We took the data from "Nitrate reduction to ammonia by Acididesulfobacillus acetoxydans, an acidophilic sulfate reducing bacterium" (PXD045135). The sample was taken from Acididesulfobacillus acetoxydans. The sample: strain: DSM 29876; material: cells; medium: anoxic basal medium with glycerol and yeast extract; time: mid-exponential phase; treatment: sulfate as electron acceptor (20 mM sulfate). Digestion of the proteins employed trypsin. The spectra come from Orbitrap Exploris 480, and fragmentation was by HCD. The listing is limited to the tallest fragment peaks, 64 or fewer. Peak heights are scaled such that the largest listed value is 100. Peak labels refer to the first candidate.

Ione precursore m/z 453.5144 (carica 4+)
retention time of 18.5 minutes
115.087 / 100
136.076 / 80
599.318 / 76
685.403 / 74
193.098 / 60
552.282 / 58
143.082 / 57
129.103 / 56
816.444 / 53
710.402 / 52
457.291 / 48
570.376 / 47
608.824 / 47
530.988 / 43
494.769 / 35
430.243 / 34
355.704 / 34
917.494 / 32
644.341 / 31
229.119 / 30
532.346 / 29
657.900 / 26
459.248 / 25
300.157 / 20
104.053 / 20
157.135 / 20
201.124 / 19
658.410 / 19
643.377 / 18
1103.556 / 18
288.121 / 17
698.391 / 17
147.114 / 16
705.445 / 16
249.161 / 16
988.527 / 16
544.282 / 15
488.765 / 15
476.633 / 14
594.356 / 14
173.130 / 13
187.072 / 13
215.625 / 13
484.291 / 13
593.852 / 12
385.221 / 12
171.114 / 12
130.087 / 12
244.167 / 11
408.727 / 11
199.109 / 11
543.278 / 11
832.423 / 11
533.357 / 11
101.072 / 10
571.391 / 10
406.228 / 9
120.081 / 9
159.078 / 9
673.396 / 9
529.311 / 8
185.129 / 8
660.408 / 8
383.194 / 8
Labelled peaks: 104.05: immonium M; 129.10: y1-H2O; 130.09: y1-NH3; 136.08: immonium Y; 147.11: y1; 193.10: a2; 476.63: y12+++; 530.99: y13+++; 593.85: y10++; 594.36: y10++ iso1; 657.90: y11++; 705.45: y12-H2O++
Rank 1: GYYLKDKVLRPTMVK - probable
Modified residues: none
Monoisotopic mass: 1810.0175 Da
Error: +6.1 ppm
Share of listed intensity explained: 22%
Bond coverage: 5 of 14
Protein: Protein GrpE (grpE, A0A8S0VVF0)
Location: 243-257
Observed mass: 1810.028 Da
Order not fixed by the main ion series: G1-Y2, D6-V14
Apparently also in the isolation window: AALDATMDLGRPK (3+), giving 143.08: b2; 244.17: y2; 457.29: y4; 543.28: b6; 570.38: y5; 685.40: y6; 816.44: y7; 917.49: y8; 988.53: y9; 1103.56: y10